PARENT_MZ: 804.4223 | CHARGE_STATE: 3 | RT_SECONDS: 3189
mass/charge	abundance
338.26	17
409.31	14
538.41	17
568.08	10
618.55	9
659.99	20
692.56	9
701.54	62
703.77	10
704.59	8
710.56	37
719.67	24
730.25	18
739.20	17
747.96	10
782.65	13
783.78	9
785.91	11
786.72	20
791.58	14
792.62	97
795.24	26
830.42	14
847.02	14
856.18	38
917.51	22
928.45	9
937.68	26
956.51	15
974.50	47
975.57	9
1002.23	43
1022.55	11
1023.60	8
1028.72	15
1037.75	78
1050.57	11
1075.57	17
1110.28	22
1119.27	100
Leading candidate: TPAVAGKPLTVVTTTGSEYEAYR
Conf.: confident
PTMs: none | Chemical formula: C107H171N27O36 | Calculated mass: 2410.2380 Da | Bonds covered: 11 of 22 | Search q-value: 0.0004 | Precursor neutral mass: 2410.245 Da | Stretches of unproven order: T1-V12
Identified fragments: 338.26 y2; 409.31 y3; 538.41 y4; 701.54 y5; 830.42 y6; 917.51 y7; 974.50 y8; 1075.57 y9; 568.08 b12^2; 618.55 b13^2; 719.67 b15^2; 747.96 b16^2; 791.58 b17^2; 856.18 b18^2; 937.68 b19^2; 1002.23 b20^2; 1037.75 b21^2; 1119.27 b22^2; 956.51 y8-H2O; 659.99 b14-H2O^2; 710.56 b15-H2O^2; 782.65 b17-H2O^2; 847.02 b18-H2O^2; 1028.72 b21-H2O^2; 1110.28 b22-H2O^2; 975.57 y8 M+1

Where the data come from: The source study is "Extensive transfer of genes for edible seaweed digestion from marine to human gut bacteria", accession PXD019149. organism=Bacteroides thetaiotaomicron. Experimental condition: strain: 3731. Protein digestion was performed with trypsin. Tandem mass spectra were obtained on LTQ Orbitrap Classic by means of CID fragmentation. Fragment masses are of low resolution, good to about 0.5 m/z.